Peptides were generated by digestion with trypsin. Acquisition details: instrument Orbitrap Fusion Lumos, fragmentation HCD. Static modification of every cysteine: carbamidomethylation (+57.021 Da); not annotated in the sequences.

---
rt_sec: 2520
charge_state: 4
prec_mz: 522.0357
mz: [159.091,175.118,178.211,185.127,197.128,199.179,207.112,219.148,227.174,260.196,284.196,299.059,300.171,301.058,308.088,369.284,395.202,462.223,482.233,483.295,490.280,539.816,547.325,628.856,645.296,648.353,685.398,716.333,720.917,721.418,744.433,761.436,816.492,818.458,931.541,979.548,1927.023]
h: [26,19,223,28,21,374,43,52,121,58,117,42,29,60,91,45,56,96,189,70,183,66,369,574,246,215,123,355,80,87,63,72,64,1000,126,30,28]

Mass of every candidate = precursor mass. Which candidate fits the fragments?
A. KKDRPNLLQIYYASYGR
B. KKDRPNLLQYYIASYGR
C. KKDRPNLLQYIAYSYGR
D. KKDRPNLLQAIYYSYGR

Answer: C
Matched b and y ion counts: 7 for A, 6 for B, 10 for C and 7 for D.

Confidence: 99%
Fragment annotation:
628.86,b_10^2
547.33,b_9^2
716.33,y_6
645.30,y_5
482.23,y_4
685.40,b_11^2
721.42,b_12^2 13C
720.92,b_12^2
483.30,b_8^2
395.20,y_3
175.12,y_1
Apparently also in the isolation window: LLGLTSAELK (2+), giving b_2 227.17, y_2 260.20, b_3 284.20, y_6 648.35, y_7 761.44, y_8 818.46, y_9 931.54